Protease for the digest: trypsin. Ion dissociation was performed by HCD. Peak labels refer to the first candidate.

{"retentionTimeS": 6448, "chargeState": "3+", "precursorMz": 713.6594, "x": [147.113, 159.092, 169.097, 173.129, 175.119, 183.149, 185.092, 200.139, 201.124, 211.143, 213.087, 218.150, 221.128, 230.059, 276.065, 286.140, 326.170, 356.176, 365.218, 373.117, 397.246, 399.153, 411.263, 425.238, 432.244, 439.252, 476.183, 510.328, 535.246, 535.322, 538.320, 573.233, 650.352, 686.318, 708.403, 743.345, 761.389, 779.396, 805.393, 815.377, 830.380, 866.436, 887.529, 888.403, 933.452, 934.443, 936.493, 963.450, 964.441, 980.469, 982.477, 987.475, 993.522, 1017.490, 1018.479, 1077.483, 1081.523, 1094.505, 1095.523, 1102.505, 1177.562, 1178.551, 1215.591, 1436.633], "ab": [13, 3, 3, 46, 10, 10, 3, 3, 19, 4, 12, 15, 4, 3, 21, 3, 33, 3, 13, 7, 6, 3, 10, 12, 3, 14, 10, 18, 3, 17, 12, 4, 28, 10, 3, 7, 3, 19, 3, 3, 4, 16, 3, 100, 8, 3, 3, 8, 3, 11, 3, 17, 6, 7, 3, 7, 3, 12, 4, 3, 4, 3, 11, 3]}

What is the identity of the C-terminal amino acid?
Lysine [K].

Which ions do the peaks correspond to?
y1 147.11
a2 173.13
internal PL-CO 183.15
internal DP-CO 185.09
y2-H2O 200.14
b2 201.12
internal PL 211.14
internal DP 213.09
y2 218.15
internal C(+57.02)D 276.07
internal N(+0.98)GL 286.14
internal DPL 326.17
y3 365.22
internal C(+57.02)DP 373.12
b4 476.18
y5 535.32
b5 573.23
y6 650.35
b6 686.32
b7 743.35
y7-H2O 761.39
y7 779.40
b8 830.38
y8 866.44
y9-NH3 963.45
y9 980.47
y10-NH3 1077.48
y10 1094.51
y15-NH3 1436.63

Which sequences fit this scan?
TVC(+57.02)DPLGSGSANNSEN(+0.98)GLFAK, 99%

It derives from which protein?
PA14 domain-containing protein (B9G79_03450, A0A1Z3N5E0, Bdellovibrio bacteriovorus), residues 62 to 82.

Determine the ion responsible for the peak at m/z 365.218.
Assignment for m/z 365.218: y3, i.e. the last 3 residues (FAK), charge 1+.

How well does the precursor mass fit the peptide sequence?
Referenced to the computed m/z of 713.6601, the error is -1.0 ppm.

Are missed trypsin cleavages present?
Missed sites: 0.